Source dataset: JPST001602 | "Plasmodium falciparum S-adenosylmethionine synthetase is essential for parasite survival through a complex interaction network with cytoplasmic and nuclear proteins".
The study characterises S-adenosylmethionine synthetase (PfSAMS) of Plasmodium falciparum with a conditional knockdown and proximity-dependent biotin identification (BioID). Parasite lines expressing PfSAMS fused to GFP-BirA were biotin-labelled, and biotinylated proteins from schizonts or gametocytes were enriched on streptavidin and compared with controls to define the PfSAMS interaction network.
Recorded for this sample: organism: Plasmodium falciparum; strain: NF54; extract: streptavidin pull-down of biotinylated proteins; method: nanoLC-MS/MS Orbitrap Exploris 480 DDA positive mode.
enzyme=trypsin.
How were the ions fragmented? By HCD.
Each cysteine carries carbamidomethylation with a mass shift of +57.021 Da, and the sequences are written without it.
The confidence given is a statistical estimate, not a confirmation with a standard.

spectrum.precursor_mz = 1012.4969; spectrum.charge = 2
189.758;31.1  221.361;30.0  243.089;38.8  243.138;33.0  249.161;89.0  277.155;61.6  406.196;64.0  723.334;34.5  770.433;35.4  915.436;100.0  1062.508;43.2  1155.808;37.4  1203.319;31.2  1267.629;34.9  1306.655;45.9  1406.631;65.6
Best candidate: YIEIVTENFPNWQNKE
How sure: probable, 90%
Modifications: none; Molecular formula: C93H134N22O29; Precursor mass error: +5.2 ppm; Intensity explained: 55%; Bond coverage: 5 of 15; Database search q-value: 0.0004; Observed mass: 2022.979 Da
Interpreted peaks:
189.758;31.1(none)  221.361;30.0(none)  243.089;38.8(none)  243.138;33.0(none)  249.161;89.0(a2)  277.155;61.6(b2)  406.196;64.0(b3)  723.334;34.5(none)  770.433;35.4(none)  915.436;100.0(y7)  1062.508;43.2(y8)  1155.808;37.4(none)  1203.319;31.2(none)  1267.629;34.9(none)  1306.655;45.9(none)  1406.631;65.6(y11)